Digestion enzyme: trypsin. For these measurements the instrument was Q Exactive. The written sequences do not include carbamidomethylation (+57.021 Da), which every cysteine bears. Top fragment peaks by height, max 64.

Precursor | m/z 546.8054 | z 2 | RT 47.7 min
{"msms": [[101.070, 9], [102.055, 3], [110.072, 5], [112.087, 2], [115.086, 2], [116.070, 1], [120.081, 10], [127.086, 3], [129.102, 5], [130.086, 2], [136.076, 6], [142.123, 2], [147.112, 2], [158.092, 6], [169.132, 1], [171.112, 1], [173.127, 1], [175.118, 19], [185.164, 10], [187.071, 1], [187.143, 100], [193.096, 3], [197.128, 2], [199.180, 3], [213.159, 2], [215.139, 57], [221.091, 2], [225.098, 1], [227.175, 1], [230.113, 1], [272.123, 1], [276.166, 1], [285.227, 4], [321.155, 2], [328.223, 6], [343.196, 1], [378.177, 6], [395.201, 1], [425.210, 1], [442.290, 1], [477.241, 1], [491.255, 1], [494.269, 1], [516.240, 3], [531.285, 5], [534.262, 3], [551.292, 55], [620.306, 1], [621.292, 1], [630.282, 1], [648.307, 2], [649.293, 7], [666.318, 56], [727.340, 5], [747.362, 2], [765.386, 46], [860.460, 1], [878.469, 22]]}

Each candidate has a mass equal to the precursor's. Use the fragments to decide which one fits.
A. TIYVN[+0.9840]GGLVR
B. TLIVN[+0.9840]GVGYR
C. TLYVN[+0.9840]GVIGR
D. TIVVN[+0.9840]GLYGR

Choice B, TLIVN[+0.9840]GVGYR. For the b and y ions, the match counts are 3 for A, 9 for B, 3 for C and 4 for D.

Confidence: confident
Ion assignments: 112.087: Imm-R-NH3; 136.076: Imm-Y; 158.092: y1-NH3; 175.118: y1; 185.164: internal IV-CO; 187.143: a2; 193.096: internal GY-CO; 197.128: b2-H2O; 199.180: internal LI-CO; 213.159: internal IV; 215.139: b2; 221.091: internal GY; 227.175: internal LI; 272.123: internal VN[+0.9840]G; 321.155: y2-NH3; 328.223: b3; 378.177: y3-NH3; 395.201: y3; 477.241: y4-NH3; 494.269: y4; 534.262: y5-NH3; 551.292: y5; 649.293: y6-NH3; 666.318: y6; 765.386: y7; 878.469: y8